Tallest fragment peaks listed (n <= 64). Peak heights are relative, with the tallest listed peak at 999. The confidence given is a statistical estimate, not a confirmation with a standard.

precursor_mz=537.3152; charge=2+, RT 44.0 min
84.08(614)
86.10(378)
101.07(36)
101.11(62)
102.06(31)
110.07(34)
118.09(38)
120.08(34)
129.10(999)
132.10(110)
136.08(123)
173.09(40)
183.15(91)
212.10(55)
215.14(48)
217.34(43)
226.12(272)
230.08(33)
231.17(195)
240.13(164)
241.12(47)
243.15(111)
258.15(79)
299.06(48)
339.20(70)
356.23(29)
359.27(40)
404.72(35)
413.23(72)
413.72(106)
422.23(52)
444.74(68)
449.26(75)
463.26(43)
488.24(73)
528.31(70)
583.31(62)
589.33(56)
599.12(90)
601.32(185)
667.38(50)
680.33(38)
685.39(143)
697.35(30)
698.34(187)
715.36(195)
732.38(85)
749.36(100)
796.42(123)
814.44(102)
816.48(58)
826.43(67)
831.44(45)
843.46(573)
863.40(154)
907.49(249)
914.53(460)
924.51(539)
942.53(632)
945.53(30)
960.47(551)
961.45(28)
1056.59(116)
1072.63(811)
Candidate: KETELNKVI
Conf.: near certain, 99%
Formula: C47H84N12O16
Monoisotopic mass: 1072.6128 Da
Explained intensity: 46%
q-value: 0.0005
From protein: DNA repair protein RAD50 (RAD50, Q92878)
Protein positions: 976-984
Species: Homo sapiens
Observed mass: 1072.616 Da
Order not fixed by the main ion series: T3-E4
Assignments: 942.53 = b8, 84.08 = imm. K-NH3, 843.46 = b7, 914.53 = a8, 86.10 = imm. L/I, 715.36 = b6, 231.17 = y2, 698.34 = b6-NH3, 601.32 = b5, 240.13 = b2-H2O, 132.10 = y1, 413.72 = b7-NH3++, 258.15 = b2, 488.24 = b4, 413.23 = b7-H2O++, 528.31 = prec-H2O++, 826.43 = b7-NH3, 583.31 = b5-H2O, 101.11 = a1, 816.48 = y7, 422.23 = b7++, 241.12 = b2-NH3, 463.26 = b8-NH3++, 359.27 = y3, 102.06 = imm. E, 697.35 = b6-H2O, 945.53 = y8, 356.23 = LNK internal

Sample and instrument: The sample was prepared from Homo sapiens. Recorded for this sample: extract: MHC class I immunoprecipitated peptides. The experiment did not involve protease digestion of the sample. Acquisition instrument: orbitrap.